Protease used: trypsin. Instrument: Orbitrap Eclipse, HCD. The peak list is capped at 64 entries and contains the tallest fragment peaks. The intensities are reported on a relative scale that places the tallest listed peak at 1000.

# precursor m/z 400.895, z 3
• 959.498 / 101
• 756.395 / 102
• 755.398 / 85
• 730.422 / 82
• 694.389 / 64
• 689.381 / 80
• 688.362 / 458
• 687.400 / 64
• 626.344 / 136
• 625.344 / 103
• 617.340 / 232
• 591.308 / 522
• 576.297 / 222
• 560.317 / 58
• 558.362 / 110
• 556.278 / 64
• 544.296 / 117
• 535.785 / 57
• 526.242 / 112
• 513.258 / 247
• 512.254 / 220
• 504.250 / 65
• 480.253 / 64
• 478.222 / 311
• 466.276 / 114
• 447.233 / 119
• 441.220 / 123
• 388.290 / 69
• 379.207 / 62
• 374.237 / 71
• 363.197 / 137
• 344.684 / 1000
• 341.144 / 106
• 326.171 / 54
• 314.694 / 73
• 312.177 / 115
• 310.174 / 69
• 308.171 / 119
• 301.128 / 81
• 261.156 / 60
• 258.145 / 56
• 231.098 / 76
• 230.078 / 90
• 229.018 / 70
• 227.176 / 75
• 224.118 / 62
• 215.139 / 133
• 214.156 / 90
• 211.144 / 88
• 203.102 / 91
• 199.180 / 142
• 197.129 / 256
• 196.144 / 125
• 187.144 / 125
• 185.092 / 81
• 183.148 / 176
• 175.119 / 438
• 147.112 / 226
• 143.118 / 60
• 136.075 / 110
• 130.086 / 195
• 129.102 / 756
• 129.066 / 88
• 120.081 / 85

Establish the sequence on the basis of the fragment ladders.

In neutral form, the 3+ precursor at m/z 400.895 has a mass of 1199.663 Da.

y series, reading in from the C-terminus, initial value water plus a proton (19.018):
y1 147.112: +128.094 = K
y2 310.174: +163.062 = Y
y3 447.233: +137.059 = H
y4 560.317: +113.084 = L/I
y5 617.340: +57.023 = G
y6 730.422: +113.082 = L/I
y8 959.498: +229.076 = tentatively D + N, order unknown
Step from the last y ion to MH+: 241.17 = tentatively K + L/I, order unknown

What the steps support is {241.17}{229.076}LGLHYK; they leave the rest open. Each L may be isoleucine.

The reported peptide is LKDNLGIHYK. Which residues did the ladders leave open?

Gap 241.17 -> LK (241.179)
Gap 229.076 -> DN (229.070)
Peptide mass: 1199.666 Da (calculated).

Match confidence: near certain, 99%
Annotation: 129.102 is y1-H2O | 130.086 is y1-NH3 | 136.075 is Y immonium | 147.112 is y1 | 224.118 is y3++ | 310.174 is y2 | 312.177 is b6-H2O++ | 447.233 is y3 | 480.253 is y8++ | 535.785 is y9-NH3++ | 544.296 is y9++ | 560.317 is y4 | 617.340 is y5 | 730.422 is y6 | 959.498 is y8
Probably mixed in: IPLDTSR (2+, m/z 401.23): 175.119 is y1 | 211.144 is b2 | 363.197 is y3 | 478.222 is y4 | 591.308 is y5 | 688.362 is y6